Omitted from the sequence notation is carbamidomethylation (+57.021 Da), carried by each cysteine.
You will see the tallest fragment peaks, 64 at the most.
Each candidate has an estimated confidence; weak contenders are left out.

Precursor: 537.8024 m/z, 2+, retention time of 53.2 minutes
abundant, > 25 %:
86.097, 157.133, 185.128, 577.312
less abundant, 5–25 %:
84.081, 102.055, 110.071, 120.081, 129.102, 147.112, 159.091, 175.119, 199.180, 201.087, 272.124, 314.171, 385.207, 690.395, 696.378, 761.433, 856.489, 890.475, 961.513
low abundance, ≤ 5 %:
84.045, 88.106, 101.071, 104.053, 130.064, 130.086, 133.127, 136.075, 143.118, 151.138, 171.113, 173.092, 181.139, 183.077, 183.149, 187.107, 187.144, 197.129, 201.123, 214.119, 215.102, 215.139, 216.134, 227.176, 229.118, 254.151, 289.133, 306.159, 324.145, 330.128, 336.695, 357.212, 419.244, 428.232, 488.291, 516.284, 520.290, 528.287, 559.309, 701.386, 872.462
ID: LAEALGTLMR - 99%
Mods: none
Monoisotopic mass: 1073.5903 Da
Error: -0.1 ppm
Explained intensity: 72%
Bonds covered: 9 of 9
Protein's organism: Homo sapiens
Neutral mass: 1073.590 Da
Order not fixed by the main ion series: none
Labelled peaks: 84.045 imm. E-18, 86.097 imm. L/I, 102.055 imm. E, 104.053 imm. M, 143.118 internal LG-28, 157.133 a2, 171.113 internal LG, 173.092 internal AE-28, 175.119 y1, 183.077 internal AE-18, 185.128 b2, 187.144 internal TL-28, 197.129 internal TL-18, 201.087 internal AE, 215.139 internal TL, 272.124 internal AEA, 289.133 y2-17, 306.159 y2, 314.171 b3, 336.695 y6-18^2, 357.212 a4, 385.207 b4, 419.244 y3, 520.290 y4, 577.312 y5, 690.395 y6, 761.433 y7, 872.462 y8-18, 890.475 y8, 961.513 y9

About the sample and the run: In terms of species, the sample is from Homo sapiens. Sample conditions: strain: HCA2-hTert; material: primary fibroblasts; genotype: ATG5 knockout; treatment: heavy SILAC labeling (13C6 Arg, 13C6 Lys); time: 4 days of labeling; medium: SILAC MEM with 15% dialyzed FBS; setting: confluent quiescent culture; fraction: 6. Precursor fragmentation: HCD.